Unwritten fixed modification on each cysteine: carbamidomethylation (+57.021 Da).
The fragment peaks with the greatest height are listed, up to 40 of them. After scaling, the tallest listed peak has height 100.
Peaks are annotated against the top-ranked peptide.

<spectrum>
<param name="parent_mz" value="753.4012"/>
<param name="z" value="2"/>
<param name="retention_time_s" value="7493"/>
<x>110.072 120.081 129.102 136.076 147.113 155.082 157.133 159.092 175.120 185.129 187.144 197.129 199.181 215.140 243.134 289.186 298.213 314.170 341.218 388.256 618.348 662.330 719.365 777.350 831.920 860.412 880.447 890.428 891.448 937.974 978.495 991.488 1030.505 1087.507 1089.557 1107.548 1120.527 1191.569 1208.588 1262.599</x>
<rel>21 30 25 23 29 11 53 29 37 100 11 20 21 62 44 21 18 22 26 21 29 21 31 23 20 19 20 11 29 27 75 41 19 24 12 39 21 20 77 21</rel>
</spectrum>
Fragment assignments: 129.102 (y1-H2O), 147.113 (y1), 157.133 (a2), 185.129 (b2), 187.144 (internal-IT-CO), 197.129 (internal-IT-H2O), 215.140 (internal-IT), 289.186 (y3), 298.213 (b3), 388.256 (y4), 618.348 (y6), 978.495 (y9), 1107.548 (y10), 1191.569 (y11-NH3), 1208.588 (y11)
Leading candidate: ALITESCITEVAAK [confident]
Formula: C64H112N16O23S
Error: +4.7 ppm
Intensity explained: 50%
Backbone bonds with an ion: 8 of 13
Neutral mass: 1504.788 Da
Stretches of unproven order: A1-L2, S6-I8, T9-E10

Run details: The sample is from Homo sapiens. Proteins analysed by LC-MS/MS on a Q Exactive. Conditions of this sample: method: Q Exactive, LC-MS/MS. For these spectra the fragmentation method was HCD.